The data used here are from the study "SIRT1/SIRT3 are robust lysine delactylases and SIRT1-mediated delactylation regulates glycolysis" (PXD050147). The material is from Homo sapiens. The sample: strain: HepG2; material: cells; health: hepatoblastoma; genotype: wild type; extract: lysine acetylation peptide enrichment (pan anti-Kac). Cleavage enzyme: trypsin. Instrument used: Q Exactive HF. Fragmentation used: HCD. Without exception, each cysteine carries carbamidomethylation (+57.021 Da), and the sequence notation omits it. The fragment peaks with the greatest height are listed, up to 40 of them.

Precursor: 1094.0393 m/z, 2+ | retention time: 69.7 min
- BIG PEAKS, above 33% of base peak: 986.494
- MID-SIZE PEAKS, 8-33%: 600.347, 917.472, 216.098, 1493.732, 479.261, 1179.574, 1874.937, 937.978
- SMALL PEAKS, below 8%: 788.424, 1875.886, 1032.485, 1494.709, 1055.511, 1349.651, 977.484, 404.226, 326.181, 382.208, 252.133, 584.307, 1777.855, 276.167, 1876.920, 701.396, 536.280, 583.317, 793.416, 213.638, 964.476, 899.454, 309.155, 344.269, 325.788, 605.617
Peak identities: 986.494 y(19)++ | 600.347 y(5)+ | 917.472 y(8)+ | 216.098 b(2)+ | 1493.732 y(14)+ | 479.261 internal-PPGGK[Acetyl] | 1179.574 y(10)+ | 1874.937 y(18)+ | 937.978 y(18)++ | 788.424 y(7)+ | 1032.485 y(9)+ | 1349.651 y(12)+ | 977.484 y(19)-H2O++ | 404.226 y(3)+ | 382.208 internal-PGGK[Acetyl] | 252.133 internal-PPG | 1777.855 y(17)+ | 276.167 y(2)+ | 701.396 y(6)+ | 536.280 internal-PPGGK[Acetyl]G | 583.317 y(5)-NH3+ | 899.454 y(8)-H2O+ | 309.155 internal-NPP
Best match: TNPPGGK[Acetyl]GSGIFDESTPVQTR
ID confidence: 99%
Alternative assignments: none found
Theoretical neutral mass: 2186.0604 Da
Precursor mass error: +1.7 ppm
Intensity explained: 86%
Cleavages seen: 13 of 20
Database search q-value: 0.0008
Source protein: Jupiter microtubule associated homolog 2 (JPT2, Q9H910)
Protein positions: 61-81
Protein's organism: Homo sapiens
Neutral mass: 2186.064 Da